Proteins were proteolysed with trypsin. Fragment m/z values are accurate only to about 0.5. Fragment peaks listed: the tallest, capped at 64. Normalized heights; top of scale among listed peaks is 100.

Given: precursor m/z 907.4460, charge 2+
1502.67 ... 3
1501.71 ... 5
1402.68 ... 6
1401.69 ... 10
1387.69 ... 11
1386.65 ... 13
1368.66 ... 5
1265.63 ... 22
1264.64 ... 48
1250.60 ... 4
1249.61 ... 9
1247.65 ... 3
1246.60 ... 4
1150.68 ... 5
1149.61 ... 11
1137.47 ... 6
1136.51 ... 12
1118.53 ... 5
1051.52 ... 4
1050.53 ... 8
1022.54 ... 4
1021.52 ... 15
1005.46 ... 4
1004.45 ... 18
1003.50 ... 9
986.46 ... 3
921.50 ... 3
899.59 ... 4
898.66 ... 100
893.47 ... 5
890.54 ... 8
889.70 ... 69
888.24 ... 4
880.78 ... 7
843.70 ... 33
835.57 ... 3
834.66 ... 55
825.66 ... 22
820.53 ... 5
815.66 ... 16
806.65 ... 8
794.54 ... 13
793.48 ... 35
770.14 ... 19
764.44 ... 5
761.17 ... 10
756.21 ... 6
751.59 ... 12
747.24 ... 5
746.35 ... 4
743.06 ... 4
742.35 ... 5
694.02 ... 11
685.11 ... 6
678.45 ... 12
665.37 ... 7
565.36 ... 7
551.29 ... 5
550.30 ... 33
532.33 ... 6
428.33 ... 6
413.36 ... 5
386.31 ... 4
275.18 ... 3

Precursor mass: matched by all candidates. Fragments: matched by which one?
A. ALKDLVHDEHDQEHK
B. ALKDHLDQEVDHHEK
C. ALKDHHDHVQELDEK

B. In terms of matched b and y ions, the counts are 11 for A, 24 for B and 11 for C.

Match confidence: 0.99
Ion assignments: 413.36 [y3 +HEK]; 550.30 [y4 +H]; 665.37 [y5 +D]; 764.44 [y6 +V]; 1021.52 [y8 +QE]; 1136.51 [y9 +D]; 1249.61 [y10 +L]; 1386.65 [y11 +H]; 694.02 [y11 2+]; 1501.71 [y12 +D]; 751.59 [y12 2+]; 815.66 [y13 2+ +K]; 428.33 [b4]; 565.36 [b5 +H]; 678.45 [b6 +L]; 793.48 [b7 +D]; 921.50 [b8 +Q]; 1050.53 [b9 +E]; 1149.61 [b10 +V]; 1264.64 [b11 +D]; 1401.69 [b12 +H]; 770.14 [b13 2+ +H]; 834.66 [b14 2+ +E]; 532.33 [y4-H2O]; 746.35 [y6-H2O]; 1003.50 [y8-H2O]; 1004.45 [y8-NH3]; 1118.53 [y9-H2O]; 1368.66 [y11-H2O]; 742.35 [y12-H2O 2+]; 806.65 [y13-H2O 2+]; 1246.60 [b11-H2O]; 898.66 [prec-H2O 2+]; 551.29 [y4 iso1]; 794.54 [b7 iso1]; 1005.46 [y8-NH3 iso1]; 1051.52 [b9 iso1]; 1137.47 [y9 iso1]; 1150.68 [b10 iso1]; 1250.60 [y10 iso1]; 1265.63 [b11 iso1]; 1387.69 [y11 iso1]; 1402.68 [b12 iso1]; 1502.67 [y12 iso1]